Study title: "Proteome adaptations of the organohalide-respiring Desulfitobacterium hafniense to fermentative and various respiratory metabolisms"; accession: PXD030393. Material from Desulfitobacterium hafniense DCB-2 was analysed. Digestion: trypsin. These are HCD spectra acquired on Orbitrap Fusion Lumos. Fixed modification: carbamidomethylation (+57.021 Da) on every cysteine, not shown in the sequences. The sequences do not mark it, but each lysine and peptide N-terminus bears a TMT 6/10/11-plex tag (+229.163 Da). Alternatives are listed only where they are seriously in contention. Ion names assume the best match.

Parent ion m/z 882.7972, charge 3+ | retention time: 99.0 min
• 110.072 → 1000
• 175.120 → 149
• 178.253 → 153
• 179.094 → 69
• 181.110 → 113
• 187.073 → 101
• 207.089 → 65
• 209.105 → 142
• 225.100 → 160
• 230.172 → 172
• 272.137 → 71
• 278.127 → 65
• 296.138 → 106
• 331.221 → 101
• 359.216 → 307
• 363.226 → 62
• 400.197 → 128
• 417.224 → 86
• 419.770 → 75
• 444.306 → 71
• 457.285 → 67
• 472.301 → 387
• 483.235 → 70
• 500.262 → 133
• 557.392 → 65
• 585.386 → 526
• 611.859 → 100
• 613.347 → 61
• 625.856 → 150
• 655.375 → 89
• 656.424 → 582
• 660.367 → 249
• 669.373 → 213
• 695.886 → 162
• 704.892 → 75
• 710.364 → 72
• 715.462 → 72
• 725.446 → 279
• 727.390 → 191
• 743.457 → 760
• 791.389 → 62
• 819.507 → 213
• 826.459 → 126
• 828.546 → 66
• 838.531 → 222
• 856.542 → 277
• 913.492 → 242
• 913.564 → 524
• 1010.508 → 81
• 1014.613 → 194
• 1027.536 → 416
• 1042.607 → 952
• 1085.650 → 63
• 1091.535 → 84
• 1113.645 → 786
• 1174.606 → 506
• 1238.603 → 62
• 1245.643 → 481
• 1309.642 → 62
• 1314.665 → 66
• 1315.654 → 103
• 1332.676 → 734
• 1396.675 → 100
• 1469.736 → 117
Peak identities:
110.072 imm(H)
175.120 y1
181.110 int(AH-CO)
187.073 int(GE)
207.089 int(HS-H2O)
209.105 int(AH)
225.100 int(HS)
230.172 cleaved tag
272.137 y2-NH3
278.127 int(AHS-H2O)
296.138 int(AHS)
331.221 a1
359.216 b1
400.197 y3-NH3
417.224 y3
444.306 a2
472.301 b2
500.262 y4-CH4SO
557.392 a3
585.386 b3
613.347 y5-CH4SO
625.856 b10++
656.424 b4
660.367 b11-H2O++
669.373 b11++
695.886 b12-H2O++
704.892 b12++
715.462 a5
725.446 b5-H2O
727.390 y6-CH4SO
743.457 b5
791.389 y6
826.459 y7-CH4SO
828.546 a6
838.531 b6-H2O
856.542 b6
913.492 y8-CH4SO
913.564 b7
1014.613 a8
1027.536 y9-CH4SO
1042.607 b8
1085.650 a9
1091.535 y9
1113.645 b9
1174.606 y10-CH4SO
1238.603 y10
1245.643 y11-CH4SO
1309.642 y11
1332.676 y12-CH4SO
1396.675 y12
1469.736 y13-CH4SO
Assignment: ELLASLGEAHSAFNSVNIM(+15.99)QNR
Confidence in the match: 99%
Runners-up: -
Elemental formula: C110[13C]4H185N32[15N]O37S | Theoretical neutral mass: 2645.3434 Da | Precursor error: +9.9 ppm | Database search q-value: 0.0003 | Protein match: aspartate kinase (Dhaf_3243, B8G1K9) | Protein positions: 136-157 | Precursor neutral mass: 2645.370 Da | Order taken from the database: N14-V16, N17-M19, Q20-N21